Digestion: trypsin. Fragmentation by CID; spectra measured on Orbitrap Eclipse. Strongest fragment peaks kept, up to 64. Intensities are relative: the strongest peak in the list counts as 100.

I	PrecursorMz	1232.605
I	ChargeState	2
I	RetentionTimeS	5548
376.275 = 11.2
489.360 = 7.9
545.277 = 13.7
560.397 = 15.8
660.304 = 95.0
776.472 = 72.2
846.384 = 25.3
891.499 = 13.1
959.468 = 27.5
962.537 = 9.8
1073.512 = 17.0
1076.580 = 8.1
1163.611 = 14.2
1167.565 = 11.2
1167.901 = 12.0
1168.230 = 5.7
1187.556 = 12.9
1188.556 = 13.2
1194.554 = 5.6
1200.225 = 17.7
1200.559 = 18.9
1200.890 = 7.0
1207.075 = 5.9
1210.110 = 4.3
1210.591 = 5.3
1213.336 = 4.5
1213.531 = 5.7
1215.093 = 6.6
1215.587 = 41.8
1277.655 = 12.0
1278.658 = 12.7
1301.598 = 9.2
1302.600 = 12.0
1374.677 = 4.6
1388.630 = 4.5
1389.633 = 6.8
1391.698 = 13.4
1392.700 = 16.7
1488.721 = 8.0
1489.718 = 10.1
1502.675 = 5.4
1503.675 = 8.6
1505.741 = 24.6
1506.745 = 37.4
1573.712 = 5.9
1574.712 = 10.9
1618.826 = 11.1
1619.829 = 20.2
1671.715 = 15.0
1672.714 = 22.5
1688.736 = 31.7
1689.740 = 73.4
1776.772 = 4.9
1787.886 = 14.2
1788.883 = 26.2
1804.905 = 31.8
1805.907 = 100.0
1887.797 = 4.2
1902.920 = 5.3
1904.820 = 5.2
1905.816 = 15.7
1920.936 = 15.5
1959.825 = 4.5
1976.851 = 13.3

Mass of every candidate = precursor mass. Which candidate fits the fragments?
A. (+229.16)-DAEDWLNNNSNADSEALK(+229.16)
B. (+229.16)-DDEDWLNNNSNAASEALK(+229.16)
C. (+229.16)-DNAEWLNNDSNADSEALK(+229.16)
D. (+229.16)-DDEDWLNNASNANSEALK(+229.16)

Answer: A ((+229.16)-DAEDWLNNNSNADSEALK(+229.16)). b and y ions matched: 25 for A, 6 for B, 19 for C and 10 for D.

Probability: 99%
Annotation: b4 660.304, y5 776.472, y12 isotope 1506.745, y14 1804.905, b13 1688.736, b6 959.468, y14-NH3 isotope 1788.883, b5 846.384, y12 1505.741, b13-NH3 isotope 1672.714, y13 isotope 1619.829, b7 1073.512, y11 isotope 1392.700, y3 560.397, b13-NH3 1671.715, y9 1163.611, y14-NH3 1787.886, b3 545.277, y11 1391.698, b8 isotope 1188.556, y6 891.499, b8 1187.556, y10 isotope 1278.658, b9 isotope 1302.600, y10 1277.655, y1 376.275, y13 1618.826, b12 isotope 1574.712, y12-NH3 isotope 1489.718, y7 962.537, b9 1301.598, b11 isotope 1503.675, y8 1076.580, y12-NH3 1488.721, y2 489.360, b10 isotope 1389.633, b12 1573.712, b11 1502.675, y15-NH3 1902.920, b15 1904.820, y11-NH3 1374.677, b10 1388.630, b15-NH3 1887.797